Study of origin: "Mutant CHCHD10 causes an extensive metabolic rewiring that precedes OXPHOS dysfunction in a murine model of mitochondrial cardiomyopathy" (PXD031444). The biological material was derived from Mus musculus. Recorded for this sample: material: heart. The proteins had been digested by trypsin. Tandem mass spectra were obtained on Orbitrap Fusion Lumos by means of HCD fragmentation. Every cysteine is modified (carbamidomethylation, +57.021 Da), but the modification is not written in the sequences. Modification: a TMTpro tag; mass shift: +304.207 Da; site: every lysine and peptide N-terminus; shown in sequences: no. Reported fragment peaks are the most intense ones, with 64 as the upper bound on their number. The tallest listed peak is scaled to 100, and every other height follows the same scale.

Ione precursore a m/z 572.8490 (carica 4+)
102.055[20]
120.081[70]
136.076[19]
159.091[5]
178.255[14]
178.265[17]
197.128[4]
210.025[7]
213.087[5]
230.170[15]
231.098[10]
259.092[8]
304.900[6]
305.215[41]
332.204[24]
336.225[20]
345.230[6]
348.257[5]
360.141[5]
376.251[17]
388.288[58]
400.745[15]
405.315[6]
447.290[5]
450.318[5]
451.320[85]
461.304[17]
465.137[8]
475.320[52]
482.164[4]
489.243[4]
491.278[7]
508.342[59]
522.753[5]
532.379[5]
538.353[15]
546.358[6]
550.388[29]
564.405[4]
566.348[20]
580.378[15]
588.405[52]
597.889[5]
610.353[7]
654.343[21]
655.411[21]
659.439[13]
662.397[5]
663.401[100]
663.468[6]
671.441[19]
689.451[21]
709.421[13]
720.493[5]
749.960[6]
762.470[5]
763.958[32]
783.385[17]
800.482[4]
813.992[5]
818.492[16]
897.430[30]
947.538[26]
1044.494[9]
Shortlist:
  AVITEEFKVPDK, secure
Modified residues: only the fixed ones
Monoisotopic mass: 2287.3609 Da
Matched intensity: 57%
Species: Mus musculus
Observed mass: 2287.367 Da
Order not shown by the fragments: none
Interpreted peaks: imm. E 102.055, imm. F 120.081, int. VP 197.128, int. PD 213.087, int. TE 231.098, int. EE 259.092, cleaved tag 305.215, y3(2+) 332.204, a1 348.257, int. TEE 360.141, b1 376.251, y1 451.320, b2 475.320, int. KV 532.379, y2 566.348, int. FK 580.378, b3 588.405, y5(2+) 597.889, y3 663.401, b4-18 671.441, b4 689.451, int. EFK 709.421, y4 762.470, b8(2+) 763.958, b5 818.492, b6 947.538